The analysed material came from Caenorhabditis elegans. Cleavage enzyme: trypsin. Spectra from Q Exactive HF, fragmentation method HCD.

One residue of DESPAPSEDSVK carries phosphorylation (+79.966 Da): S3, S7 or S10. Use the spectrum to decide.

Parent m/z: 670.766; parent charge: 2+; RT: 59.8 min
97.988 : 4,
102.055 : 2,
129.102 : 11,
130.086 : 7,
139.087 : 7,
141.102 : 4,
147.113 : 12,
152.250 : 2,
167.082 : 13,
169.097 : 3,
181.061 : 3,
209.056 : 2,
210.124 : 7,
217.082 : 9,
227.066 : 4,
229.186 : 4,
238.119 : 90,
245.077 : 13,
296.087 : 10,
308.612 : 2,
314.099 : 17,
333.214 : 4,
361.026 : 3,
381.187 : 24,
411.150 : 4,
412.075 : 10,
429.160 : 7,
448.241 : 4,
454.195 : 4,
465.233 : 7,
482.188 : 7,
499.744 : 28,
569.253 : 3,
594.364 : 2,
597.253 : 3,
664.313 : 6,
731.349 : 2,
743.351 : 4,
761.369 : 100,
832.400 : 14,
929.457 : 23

Take y7++ at 381.187, y7 at 761.369 and y9 at 929.457: this evidence fits S3 and not S7. A fit to y7++ at 381.187, y7 at 761.369 and y9 at 929.457 is obtained with S3 and not with S10. The site is S3, and the peptide is written DES(ph)PAPSEDSVK.

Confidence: 99%
What each peak is: E immonium = 102.055; y1-H2O = 129.102; y1-NH3 = 130.086; internal-PA-CO = 141.102; y1 = 147.113; internal-PA = 169.097; a2 = 217.082; b2-H2O = 227.066; b2 = 245.077; b3-H3PO4 = 314.099; y3 = 333.214; y7++ = 381.187; b4-H3PO4 = 411.150; b3 = 412.075; internal-PSED = 429.160; y4 = 448.241; y9++ = 465.233; b5-H3PO4 = 482.188; y10-H3PO4++ = 499.744; internal-PAPSED = 597.253; y6 = 664.313; y7-H2O = 743.351; y7 = 761.369; y8 = 832.400; y9 = 929.457